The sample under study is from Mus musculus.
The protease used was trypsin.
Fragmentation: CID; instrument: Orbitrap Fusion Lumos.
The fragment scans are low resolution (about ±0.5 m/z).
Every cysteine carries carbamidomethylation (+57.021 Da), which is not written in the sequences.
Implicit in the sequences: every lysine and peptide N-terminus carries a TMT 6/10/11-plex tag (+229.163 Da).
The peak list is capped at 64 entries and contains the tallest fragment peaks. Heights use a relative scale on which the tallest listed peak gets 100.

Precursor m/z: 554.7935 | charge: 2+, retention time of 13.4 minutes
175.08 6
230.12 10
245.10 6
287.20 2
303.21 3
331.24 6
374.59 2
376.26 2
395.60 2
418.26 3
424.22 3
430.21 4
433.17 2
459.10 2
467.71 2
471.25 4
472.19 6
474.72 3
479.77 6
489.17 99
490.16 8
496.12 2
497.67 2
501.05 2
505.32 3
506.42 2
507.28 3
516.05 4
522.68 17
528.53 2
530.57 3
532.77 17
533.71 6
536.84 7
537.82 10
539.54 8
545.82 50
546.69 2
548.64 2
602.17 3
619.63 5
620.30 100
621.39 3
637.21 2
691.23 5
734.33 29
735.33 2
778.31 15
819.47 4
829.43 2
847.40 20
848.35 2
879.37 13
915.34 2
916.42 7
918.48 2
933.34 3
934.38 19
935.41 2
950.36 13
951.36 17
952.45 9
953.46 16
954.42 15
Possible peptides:
1. TSSDNISR [secure]
Elemental formula: C41[13C]4H78N13[15N]O18
Precursor error: +0.1 ppm
Backbone bonds with an ion: 7 of 7
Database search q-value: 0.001
Taxon: Mus musculus
Observed mass: 1107.572 Da
Peak assignments:
b4	620.30
y4	489.17
precursor-18^2	545.82
b5	734.33
b6	847.40
b7	934.38
y7	778.31
y4+i	490.16
b7-18	916.42
b1	331.24
y1	175.08
y4-17	472.19
y6	691.23
y4-18	471.25
b4-18	602.17
b3	505.32
b4+i	621.39
b2	418.26
a1	303.21
b6+i	848.35
b7+i	935.41
b5+i	735.33
b6-18	829.43